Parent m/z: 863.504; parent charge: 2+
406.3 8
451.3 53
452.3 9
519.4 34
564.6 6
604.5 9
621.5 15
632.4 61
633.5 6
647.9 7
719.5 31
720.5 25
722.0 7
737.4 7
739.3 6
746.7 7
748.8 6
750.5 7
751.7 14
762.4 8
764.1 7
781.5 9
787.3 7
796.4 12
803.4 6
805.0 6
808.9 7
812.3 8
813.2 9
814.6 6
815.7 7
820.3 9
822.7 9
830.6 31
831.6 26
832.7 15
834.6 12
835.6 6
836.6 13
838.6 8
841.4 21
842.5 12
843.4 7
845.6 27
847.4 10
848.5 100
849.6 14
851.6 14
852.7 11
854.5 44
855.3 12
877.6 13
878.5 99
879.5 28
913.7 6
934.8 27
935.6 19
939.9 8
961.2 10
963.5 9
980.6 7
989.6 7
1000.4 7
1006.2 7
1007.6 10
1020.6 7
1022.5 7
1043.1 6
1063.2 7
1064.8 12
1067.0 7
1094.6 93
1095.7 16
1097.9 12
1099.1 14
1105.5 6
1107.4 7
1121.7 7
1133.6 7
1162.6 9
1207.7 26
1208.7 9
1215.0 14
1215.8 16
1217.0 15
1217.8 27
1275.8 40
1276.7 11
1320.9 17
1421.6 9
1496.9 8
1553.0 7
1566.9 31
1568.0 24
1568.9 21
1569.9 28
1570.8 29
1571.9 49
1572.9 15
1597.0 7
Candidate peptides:
  (tmtpro)-TLISEPC(cam)GIK(tmtpro) - 99%
Molecular formula: C64[13C]14H134N14[15N]4O22S | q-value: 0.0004
Matched peaks:
  406.3 b1
  451.3 y1
  452.3 y1 13C
  519.4 b2
  604.5 a3 or y8(2+)
  621.5 y3
  632.4 b3
  633.5 b3 13C
  719.5 b4
  781.5 y4
  830.6 b5-H2O
  848.5 b5
  849.6 b5 13C
  854.5 parent-H2O(2+)
  878.5 y5
  879.5 y5 13C
  989.6 y6-H2O
  1007.6 y6
  1094.6 y7
  1095.7 y7 13C
  1105.5 b7
  1162.6 b8
  1207.7 y8
  1208.7 y8 13C
  1275.8 b9
  1276.7 b9 13C
  1320.9 y9

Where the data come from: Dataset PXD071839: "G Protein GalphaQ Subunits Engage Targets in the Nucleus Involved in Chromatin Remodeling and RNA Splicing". This one is from Homo sapiens. Cleaved with trypsin. Acquisition: CID on Orbitrap Fusion. Fragments were measured at unit resolution, so match them within 0.5 m/z.